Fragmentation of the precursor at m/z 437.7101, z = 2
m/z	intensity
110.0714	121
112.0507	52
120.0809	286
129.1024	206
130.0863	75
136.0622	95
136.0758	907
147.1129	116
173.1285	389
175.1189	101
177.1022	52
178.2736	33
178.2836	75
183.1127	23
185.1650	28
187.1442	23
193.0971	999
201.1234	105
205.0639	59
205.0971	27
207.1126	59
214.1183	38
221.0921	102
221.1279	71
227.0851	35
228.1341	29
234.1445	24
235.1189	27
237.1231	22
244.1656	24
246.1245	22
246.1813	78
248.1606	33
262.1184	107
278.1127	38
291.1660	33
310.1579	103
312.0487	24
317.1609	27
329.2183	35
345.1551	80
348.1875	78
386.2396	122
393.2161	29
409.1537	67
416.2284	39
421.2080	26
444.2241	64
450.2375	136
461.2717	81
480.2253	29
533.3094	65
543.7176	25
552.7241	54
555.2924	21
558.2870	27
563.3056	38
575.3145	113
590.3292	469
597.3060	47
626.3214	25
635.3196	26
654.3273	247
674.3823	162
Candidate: GYGFGM(ox)VK
Chance of being right: 99%
Monoisotopic mass: 873.4055 Da; Mass error: +0.2 ppm; Share of listed intensity explained: 63%; Bonds covered: 6 of 7; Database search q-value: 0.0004; Taxon: Mus musculus; Observed mass: 873.406 Da
Interpreted peaks: {"120.0809": "Imm-F", "129.1024": "y1-H2O", "130.0863": "y1-NH3", "136.0758": "Imm-Y", "147.1129": "y1", "177.1022": "internal GF-CO", "193.0971": "a2", "205.0639": "internal GM(ox)", "205.0971": "internal GF", "221.0921": "b2", "246.1813": "y2", "262.1184": "internal GFG", "278.1127": "b3", "329.2183": "y3-CH4SO", "386.2396": "y4-CH4SO", "393.2161": "y3", "409.1537": "internal GFGM(ox)", "450.2375": "y4", "533.3094": "y5-CH4SO", "590.3292": "y6-CH4SO", "597.3060": "y5", "654.3273": "y6"}

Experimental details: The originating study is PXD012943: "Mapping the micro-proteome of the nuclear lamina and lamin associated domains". Material from Mus musculus was analysed. Proteolysis: trypsin. The peptide ions were fragmented by HCD; the mass spectrometer was LTQ Orbitrap.